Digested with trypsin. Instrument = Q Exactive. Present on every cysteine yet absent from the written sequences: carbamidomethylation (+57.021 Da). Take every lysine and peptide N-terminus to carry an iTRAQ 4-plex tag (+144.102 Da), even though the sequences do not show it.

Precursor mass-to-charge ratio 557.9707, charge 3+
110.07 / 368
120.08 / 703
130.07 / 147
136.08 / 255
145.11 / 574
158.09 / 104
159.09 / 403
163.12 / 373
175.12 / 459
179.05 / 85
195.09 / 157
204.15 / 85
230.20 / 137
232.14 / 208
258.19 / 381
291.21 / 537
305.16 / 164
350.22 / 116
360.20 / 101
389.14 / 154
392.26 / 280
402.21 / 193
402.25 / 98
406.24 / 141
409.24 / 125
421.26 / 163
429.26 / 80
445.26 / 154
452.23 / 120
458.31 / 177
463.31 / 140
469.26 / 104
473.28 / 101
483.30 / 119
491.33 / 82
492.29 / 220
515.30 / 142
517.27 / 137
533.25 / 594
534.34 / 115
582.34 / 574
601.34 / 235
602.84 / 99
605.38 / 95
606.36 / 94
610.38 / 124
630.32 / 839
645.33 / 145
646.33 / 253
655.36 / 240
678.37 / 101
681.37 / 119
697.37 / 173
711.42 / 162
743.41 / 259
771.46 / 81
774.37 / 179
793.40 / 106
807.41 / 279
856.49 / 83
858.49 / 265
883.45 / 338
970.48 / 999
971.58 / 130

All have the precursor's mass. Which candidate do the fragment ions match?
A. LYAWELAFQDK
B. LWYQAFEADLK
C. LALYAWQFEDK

A, peptide LYAWELAFQDK. b and y ions with a match: 8 for A, 4 for B and 4 for C.

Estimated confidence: high
Annotated peaks: 120.08 is Imm-F; 136.08 is Imm-Y; 145.11 is tag ion; 159.09 is Imm-W; 230.20 is a(1); 258.19 is b(1); 291.21 is y(1); 406.24 is y(2); 421.26 is b(2); 492.29 is b(3); 517.27 is y(3)-NH3; 678.37 is b(4); 681.37 is y(4); 807.41 is b(5)